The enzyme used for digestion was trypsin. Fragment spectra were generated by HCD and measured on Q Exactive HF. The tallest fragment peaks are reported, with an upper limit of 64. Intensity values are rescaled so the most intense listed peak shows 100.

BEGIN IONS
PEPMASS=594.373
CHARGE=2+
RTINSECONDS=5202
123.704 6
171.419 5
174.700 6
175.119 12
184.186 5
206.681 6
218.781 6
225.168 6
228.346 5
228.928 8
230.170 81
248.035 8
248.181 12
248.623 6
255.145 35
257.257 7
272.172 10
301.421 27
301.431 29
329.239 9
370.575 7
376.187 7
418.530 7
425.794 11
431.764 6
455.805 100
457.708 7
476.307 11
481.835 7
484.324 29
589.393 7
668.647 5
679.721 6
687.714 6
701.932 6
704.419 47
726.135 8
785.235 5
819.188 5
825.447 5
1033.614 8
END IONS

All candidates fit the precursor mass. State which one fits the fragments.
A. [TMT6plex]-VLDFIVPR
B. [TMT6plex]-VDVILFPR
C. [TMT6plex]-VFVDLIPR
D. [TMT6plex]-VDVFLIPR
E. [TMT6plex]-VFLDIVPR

E, [TMT6plex]-VFLDIVPR. Matched b and y ions by option: 5 for A, 3 for B, 4 for C, 3 for D and 7 for E.

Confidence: 99%
Explained peaks:
  175.119 y1
  230.170 cleaved tag
  255.145 y2-NH3
  272.172 y2
  329.239 b1
  376.187 internal-FLD
  476.307 b2
  484.324 y4
  589.393 b3
  704.419 b4